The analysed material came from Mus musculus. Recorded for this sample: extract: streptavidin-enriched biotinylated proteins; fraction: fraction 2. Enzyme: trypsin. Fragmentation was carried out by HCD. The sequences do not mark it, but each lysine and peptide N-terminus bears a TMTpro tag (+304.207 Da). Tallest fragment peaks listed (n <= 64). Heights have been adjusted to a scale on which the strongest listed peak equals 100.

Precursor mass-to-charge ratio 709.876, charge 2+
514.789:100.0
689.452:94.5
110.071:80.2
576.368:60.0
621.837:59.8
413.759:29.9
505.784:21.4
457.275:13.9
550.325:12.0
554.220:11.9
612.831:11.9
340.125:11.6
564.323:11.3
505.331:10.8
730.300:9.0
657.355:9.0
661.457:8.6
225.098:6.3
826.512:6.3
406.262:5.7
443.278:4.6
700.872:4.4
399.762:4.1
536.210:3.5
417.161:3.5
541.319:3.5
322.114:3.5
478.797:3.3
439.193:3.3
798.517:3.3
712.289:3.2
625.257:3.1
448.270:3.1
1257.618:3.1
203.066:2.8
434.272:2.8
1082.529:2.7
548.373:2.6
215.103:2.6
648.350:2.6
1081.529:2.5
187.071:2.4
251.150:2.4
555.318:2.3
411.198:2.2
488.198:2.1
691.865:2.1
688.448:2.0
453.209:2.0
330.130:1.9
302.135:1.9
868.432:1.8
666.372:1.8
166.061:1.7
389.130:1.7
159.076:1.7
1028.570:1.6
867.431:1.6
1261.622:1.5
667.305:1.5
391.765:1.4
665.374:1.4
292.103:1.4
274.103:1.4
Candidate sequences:
#1 TVAIHSDVDAS | 0.99
Calculated monoisotopic mass: 1417.7374 Da
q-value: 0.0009
Specificity: one end was not made by the enzyme
Fragment annotation: 730.300 = y7; 406.262 = b1; 505.331 = b2; 576.368 = b3; 689.452 = b4; 826.512 = b5; 413.759 = b5^2+; 457.275 = b6^2+; 1028.570 = b7; 514.789 = b7^2+; 564.323 = b8^2+; 621.837 = b9^2+; 657.355 = b10^2+; 159.076 = y2-H2O; 274.103 = y3-H2O; 488.198 = y5-H2O; 712.289 = y7-H2O; 448.270 = b6-H2O^2+; 505.784 = b7-H2O^2+; 555.318 = b8-H2O^2+; 612.831 = b9-H2O^2+; 648.350 = b10-H2O^2+; 548.373 = a3; 661.457 = a4; 798.517 = a5; 700.872 = p-H2O^2+; 187.071 = internal DA; 203.066 = internal SD; 215.103 = internal DV; 225.098 = internal HS; 251.150 = internal IH; 302.135 = internal SDV; 322.114 = internal HSD-H2O; 330.130 = internal DVD; 340.125 = internal HSD; 417.161 = internal SDVD; 439.193 = internal HSDV; 453.209 = internal IHSD; 110.071 = H immonium